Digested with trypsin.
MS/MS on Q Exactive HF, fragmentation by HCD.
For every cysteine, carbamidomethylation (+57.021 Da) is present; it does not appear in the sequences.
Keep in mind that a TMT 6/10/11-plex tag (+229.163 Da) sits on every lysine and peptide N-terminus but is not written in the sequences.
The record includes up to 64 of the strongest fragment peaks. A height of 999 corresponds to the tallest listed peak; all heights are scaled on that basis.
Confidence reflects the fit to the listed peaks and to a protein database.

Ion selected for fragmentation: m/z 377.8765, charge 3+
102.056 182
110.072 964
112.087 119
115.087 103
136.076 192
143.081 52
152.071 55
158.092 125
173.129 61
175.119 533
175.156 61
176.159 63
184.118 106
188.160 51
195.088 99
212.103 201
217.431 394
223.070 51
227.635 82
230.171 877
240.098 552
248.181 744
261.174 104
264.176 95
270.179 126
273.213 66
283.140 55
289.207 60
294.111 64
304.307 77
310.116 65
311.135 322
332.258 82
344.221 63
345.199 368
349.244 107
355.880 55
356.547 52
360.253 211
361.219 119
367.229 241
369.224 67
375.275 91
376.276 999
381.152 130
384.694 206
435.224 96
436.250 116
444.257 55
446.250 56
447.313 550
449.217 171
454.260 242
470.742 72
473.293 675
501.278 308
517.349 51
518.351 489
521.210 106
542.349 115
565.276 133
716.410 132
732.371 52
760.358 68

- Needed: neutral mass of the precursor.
  It is 1130.608 Da, since (m/z − 1.00728) × 3 gives that value.

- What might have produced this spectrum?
  HSLGM[Oxidation]SVR
Certainty: confident

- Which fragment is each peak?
  110.072 → H immonium
112.087 → R-NH3 immonium
158.092 → y1-NH3
175.119 → y1
184.118 → b1²⁺
227.635 → b2²⁺
230.171 → cleaved tag
283.140 → y5²⁺
361.219 → y3
367.229 → b1
436.250 → b2-H2O
444.257 → y4-CH4SO
454.260 → b2
501.278 → y5-CH4SO
565.276 → y5